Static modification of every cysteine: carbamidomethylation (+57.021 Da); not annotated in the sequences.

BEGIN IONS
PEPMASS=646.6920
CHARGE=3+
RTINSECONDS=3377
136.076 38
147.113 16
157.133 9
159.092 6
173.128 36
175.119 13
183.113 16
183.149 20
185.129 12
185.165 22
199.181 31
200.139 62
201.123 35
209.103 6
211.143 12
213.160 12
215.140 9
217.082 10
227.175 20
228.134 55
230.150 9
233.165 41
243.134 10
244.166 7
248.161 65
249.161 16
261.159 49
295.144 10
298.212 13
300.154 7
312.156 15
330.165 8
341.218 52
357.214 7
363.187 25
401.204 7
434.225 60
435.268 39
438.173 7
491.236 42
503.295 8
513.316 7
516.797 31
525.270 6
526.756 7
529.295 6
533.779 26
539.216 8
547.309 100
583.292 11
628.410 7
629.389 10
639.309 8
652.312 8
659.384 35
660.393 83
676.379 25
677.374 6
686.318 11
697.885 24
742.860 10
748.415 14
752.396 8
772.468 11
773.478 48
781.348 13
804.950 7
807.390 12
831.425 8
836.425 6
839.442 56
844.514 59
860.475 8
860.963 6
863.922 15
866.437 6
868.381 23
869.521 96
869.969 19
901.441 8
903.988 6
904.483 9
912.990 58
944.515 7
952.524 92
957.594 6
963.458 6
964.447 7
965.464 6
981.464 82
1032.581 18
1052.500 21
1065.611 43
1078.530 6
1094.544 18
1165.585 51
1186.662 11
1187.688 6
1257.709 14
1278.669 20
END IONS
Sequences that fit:
1) ISEITHANDIALIIADTK (high)
Mass error: +3.7 ppm | Cleavages seen: 17 of 17 | From protein: E1 ubiquitin-activating enzyme (PSYICH_LOCUS677, A0A9P0CED6) | Protein positions: 168-185 | Stretches of unproven order: none
Interpreted peaks:
  147.113 y1
  157.133 int IA-28
  173.128 a2
  183.113 b2-18
  185.129 int IA
  199.181 int LI-28
  201.123 b2
  209.103 y4-17(2+)
  215.140 int IT
  217.082 int SE
  227.175 int LI
  230.150 y2-18
  243.134 int EI
  248.161 y2
  298.212 int IAL
  300.154 int DIA
  312.156 b3-18
  330.165 b3
  363.187 y3
  401.204 int IADT
  434.225 y4
  438.173 int HAND
  491.236 b9(2+)
  529.295 y5-18
  547.309 y5
  583.292 b11(2+)
  660.393 y6
  697.885 y13(2+)
  748.415 y14(2+)
  752.396 b7
  773.478 y7
  804.950 y15(2+)
  844.514 y8
  860.475 y16-18(2+)
  860.963 y16-17(2+)
  866.437 b8
  903.988 y17-18(2+)
  904.483 y17-17(2+)
  912.990 y17(2+)
  957.594 y9
  963.458 b9-18
  981.464 b9
  1094.544 b10
  1165.585 b11
  1186.662 y11
  1257.709 y12
  1278.669 b12

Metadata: The sample was taken from Psylliodes chrysocephalus. Whole bodies of four females pooled, urea/thiourea extraction, chloroform/methanol precipitation, trypsin digestion in RapiGest, C18 StageTip cleanup; nano-LC reversed phase on Q Exactive HF, data-dependent top-10 HCD, label-free quantification in MaxQuant. Sample details: material: whole body, adult females (pool of 4). The proteins were cleaved with trypsin. The method of fragmentation was HCD.